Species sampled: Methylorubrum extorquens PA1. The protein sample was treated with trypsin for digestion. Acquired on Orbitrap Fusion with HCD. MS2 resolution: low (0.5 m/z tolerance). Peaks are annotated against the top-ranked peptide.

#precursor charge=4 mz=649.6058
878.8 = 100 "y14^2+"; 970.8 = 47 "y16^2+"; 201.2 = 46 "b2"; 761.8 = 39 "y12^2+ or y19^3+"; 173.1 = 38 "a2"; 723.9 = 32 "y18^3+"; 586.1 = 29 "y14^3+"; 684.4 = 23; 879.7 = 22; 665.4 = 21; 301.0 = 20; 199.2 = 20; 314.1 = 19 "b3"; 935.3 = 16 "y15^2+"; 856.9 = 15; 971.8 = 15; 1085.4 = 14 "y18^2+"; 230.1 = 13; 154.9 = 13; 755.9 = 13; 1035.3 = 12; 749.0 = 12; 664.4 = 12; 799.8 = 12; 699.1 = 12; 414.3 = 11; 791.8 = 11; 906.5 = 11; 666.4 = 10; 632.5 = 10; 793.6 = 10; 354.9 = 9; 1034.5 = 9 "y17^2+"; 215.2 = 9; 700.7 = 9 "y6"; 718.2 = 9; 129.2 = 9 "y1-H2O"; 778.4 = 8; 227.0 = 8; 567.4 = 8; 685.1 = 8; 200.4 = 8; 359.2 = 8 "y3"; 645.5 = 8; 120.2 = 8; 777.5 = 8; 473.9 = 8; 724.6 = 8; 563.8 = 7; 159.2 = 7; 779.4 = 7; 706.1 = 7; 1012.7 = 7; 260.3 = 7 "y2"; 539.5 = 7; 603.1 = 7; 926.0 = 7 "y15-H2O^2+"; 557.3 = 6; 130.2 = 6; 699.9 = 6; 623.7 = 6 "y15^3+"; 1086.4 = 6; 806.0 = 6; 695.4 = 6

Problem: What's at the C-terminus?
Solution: K = lysine.

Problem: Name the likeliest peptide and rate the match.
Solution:
  AEILTQALPHMQRYDQEIVVIK - 99%

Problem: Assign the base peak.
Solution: The ion y14^2+ accounts for m/z 878.8: the last 14 residues (PHMQRYDQEIVVIK), charge 2+.